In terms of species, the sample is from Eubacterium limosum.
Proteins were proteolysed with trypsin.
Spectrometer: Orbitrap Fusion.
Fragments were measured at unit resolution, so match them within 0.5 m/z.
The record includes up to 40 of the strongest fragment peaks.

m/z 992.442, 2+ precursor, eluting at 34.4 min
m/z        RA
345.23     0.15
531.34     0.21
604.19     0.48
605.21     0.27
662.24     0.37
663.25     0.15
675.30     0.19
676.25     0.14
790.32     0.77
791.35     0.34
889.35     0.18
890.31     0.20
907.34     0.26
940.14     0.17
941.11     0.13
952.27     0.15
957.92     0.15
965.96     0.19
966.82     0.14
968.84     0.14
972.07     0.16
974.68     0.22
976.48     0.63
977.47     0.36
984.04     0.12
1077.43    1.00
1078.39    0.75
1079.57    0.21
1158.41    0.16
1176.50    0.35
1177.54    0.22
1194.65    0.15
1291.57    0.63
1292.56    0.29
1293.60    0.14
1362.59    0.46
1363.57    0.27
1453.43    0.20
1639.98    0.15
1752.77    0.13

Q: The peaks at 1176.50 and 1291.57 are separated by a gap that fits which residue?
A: Observed 115.07, residue mass 115.03, matched to aspartate (D).

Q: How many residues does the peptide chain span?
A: Residues: 17.

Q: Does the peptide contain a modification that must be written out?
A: Yes; carbamidomethylation on C2.

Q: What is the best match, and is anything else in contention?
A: EC(+57.02)FNAADVTWQMGELGR
ID confidence: 0.99

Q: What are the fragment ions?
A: 345.23: y3 | 531.34: y5 | 662.24: y6 | 790.32: y7 | 976.48: y8 | 1077.43: y9 | 1176.50: y10 | 1291.57: y11 | 1362.59: y12 | 907.34: b8 | 1453.43: b12 | 1752.77: b15 | 604.19: b5-H2O | 675.30: b6-H2O | 889.35: b8-H2O | 890.31: b8-NH3 | 663.25: y6 M+1 | 791.35: y7 M+1 | 977.47: y8 M+1 | 1078.39: y9 M+1 | 1177.54: y10 M+1 | 1292.56: y11 M+1 | 1363.57: y12 M+1